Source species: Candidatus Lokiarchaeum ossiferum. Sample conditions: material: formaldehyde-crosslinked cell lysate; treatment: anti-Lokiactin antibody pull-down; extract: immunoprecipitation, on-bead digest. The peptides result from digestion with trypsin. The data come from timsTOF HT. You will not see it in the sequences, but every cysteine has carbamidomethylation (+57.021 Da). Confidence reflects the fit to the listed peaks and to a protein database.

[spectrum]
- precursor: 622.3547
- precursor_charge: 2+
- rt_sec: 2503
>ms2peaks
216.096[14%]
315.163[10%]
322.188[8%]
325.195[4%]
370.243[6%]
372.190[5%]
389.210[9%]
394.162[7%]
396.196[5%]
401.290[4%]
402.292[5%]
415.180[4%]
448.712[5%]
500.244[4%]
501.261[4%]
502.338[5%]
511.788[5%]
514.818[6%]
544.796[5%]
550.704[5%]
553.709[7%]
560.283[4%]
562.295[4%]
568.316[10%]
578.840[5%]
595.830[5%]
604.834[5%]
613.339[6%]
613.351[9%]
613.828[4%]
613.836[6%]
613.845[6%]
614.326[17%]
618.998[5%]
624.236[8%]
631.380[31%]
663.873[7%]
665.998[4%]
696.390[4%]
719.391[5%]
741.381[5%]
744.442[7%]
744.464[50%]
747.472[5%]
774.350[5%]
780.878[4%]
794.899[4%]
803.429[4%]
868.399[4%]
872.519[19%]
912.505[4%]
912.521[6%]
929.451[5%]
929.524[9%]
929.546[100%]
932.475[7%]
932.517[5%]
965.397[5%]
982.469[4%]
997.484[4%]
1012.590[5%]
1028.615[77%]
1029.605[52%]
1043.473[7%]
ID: SQVGQIETIIR (prob. 99%)
Elemental formula: C53H94N16O18; Theoretical neutral mass: 1242.6932 Da; Precursor mass error: +1.3 ppm; Protein match: Uncharacterized protein (NEF87_000185, A0ABY6HK56); Protein's organism: Candidatus Lokiarchaeum; Precursor neutral mass: 1242.695 Da; Order not fixed by the main ion series: I9-R11
Assignments: b2+ 216.096; b3+ 315.163; b4+ 372.190; y3+ 401.290; b5+ 500.244; y4+ 502.338; y9++ 514.818; y10++ 578.840; b6+ 613.339; p-H2O++ 613.351; p-NH3++ 613.845; y5+ 631.380; y6+ 744.464; y7+ 872.519; y8-NH3+ 912.521; y8+ 929.546; y9+ 1028.615